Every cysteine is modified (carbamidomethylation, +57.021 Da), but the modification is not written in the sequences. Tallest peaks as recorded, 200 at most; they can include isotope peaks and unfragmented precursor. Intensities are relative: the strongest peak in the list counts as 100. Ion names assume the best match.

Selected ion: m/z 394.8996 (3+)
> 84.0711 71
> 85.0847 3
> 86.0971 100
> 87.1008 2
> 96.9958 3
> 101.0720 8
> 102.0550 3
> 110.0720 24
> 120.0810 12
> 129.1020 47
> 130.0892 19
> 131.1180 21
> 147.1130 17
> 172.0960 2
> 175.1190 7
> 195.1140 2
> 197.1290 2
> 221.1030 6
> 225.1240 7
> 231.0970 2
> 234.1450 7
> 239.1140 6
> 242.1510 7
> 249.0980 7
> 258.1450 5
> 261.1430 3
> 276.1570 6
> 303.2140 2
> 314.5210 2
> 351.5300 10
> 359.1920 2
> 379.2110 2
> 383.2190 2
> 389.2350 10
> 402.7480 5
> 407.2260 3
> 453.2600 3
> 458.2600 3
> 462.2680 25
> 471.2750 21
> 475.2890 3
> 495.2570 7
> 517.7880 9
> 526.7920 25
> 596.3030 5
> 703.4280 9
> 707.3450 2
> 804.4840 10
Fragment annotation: 147.1130 [y1] | 276.1570 [y2] | 389.2350 [y3] | 703.4280 [y6] | 804.4840 [y7] | 402.7480 [y7(2+)] | 471.2750 [y8(2+)] | 314.5210 [y8(3+)] | 242.1510 [b2] | 379.2110 [b3] | 129.1020 [y1-H2O] | 258.1450 [y2-H2O] | 462.2680 [y8-H2O(2+)] | 526.7920 [y9-NH3(2+)] | 225.1240 [b2-NH3] | 221.1030 [internal HT-H2O] | 239.1140 [internal HT] | 86.0971 [imm. L/I] | 101.0720 [imm. Q] | 102.0550 [imm. E] | 110.0720 [imm. H] | 87.1008 [imm. L/I 13C]
Candidate sequences:
- LQHTSVKLEK [99%]
PTMs: none
Chemical formula: C52H91N15O16
Intensity explained: 62%
Bond coverage: 6 of 9
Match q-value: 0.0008
Residues whose order the peaks leave open: L1-Q2, S5-K7

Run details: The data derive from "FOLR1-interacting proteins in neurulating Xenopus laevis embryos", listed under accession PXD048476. Species sampled: Xenopus laevis. The peptides result from digestion with trypsin. Instrument used: Q Exactive.